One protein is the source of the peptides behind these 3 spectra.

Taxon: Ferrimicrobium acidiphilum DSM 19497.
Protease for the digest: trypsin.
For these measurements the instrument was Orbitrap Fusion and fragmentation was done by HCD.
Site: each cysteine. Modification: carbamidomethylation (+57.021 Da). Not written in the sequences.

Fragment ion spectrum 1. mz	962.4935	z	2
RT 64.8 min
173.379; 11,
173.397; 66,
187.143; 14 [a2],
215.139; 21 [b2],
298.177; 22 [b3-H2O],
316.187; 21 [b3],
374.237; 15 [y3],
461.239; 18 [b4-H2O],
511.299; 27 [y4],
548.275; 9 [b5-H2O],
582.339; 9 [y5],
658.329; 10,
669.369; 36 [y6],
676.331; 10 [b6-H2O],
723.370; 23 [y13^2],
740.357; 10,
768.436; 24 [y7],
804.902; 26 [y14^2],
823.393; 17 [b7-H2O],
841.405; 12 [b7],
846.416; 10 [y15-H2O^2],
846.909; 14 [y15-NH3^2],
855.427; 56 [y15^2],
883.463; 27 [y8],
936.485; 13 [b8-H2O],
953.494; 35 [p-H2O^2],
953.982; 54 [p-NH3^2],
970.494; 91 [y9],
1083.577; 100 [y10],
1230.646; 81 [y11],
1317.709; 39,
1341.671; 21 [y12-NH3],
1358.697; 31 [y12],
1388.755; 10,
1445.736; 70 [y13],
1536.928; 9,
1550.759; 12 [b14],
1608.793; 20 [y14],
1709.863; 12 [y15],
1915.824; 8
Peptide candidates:
#1 TLTYSQFLSDVSAHNIK | secure

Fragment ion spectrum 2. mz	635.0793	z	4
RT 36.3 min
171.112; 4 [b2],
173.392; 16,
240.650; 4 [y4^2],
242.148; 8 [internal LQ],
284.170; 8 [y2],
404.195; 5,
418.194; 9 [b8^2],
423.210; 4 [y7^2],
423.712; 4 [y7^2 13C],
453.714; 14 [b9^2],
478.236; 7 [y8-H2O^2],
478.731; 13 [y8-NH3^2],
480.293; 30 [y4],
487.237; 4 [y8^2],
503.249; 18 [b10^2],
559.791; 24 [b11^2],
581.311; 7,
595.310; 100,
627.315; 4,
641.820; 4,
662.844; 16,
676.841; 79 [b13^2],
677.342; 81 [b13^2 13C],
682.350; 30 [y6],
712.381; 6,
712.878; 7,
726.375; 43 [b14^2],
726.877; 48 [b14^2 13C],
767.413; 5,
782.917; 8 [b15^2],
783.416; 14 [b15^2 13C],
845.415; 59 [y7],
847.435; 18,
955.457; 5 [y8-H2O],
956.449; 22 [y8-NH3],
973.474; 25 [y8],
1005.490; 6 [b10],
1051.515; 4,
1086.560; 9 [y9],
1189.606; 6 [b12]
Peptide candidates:
#1 VAFHEGGHAVLAYVLQYSDPVHK | secure

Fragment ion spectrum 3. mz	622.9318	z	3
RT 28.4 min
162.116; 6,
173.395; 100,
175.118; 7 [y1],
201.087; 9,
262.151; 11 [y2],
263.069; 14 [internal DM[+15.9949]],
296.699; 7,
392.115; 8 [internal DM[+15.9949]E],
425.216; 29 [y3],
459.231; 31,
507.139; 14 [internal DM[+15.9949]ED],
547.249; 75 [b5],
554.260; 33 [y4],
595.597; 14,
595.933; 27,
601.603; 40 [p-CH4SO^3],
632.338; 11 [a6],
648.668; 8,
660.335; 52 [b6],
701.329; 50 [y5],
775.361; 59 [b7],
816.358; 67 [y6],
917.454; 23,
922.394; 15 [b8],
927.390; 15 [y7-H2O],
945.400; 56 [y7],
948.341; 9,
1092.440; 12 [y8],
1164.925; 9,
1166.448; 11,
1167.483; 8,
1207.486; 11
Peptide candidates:
#1 RSSSEIDM[+15.9949]EDFEYSR | secure

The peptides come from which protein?
ATP-dependent zinc metalloprotease FtsH (ftsH1, A0A0D8FZ00).

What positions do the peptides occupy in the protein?
TLTYSQFLSDVSAHNIK (74-90), RSSSEIDMEDFEYSR (419-433), VAFHEGGHAVLAYVLQYSDPVHK (455-477).

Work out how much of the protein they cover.
Coverage 8% (55/679 residues).